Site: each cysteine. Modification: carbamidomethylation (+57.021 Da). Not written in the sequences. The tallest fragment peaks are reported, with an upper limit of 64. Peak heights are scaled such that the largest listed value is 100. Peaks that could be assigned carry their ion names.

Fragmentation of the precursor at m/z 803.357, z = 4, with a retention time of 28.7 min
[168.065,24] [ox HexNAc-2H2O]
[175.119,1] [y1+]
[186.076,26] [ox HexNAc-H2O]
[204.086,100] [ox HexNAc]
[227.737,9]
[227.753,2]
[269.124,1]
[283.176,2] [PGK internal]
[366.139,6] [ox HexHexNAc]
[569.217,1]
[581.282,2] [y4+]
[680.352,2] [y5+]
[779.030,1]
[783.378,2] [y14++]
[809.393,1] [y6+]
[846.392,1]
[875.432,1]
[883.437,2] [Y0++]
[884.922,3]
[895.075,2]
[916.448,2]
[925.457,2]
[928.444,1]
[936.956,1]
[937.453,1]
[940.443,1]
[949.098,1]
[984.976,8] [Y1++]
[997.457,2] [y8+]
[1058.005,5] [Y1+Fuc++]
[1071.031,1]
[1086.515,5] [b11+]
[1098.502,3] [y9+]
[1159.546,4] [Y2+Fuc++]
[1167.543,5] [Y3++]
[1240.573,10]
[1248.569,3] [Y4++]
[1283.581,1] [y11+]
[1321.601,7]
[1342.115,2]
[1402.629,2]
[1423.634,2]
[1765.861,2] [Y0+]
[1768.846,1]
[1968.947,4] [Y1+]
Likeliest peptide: ISPGKN(HexNAc4Hex3Fuc1)ATGMEVGWYR
Estimated probability: 90%
Elemental formula: C134H212N26O62S | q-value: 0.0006 | Precursor neutral mass: 3209.399 Da | Residues the ladder does not order: I1-S2, P3-K5, N6-A7, G9-M10, G13-Y15

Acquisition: Digest: trypsin. Peptides were fragmented with HCD.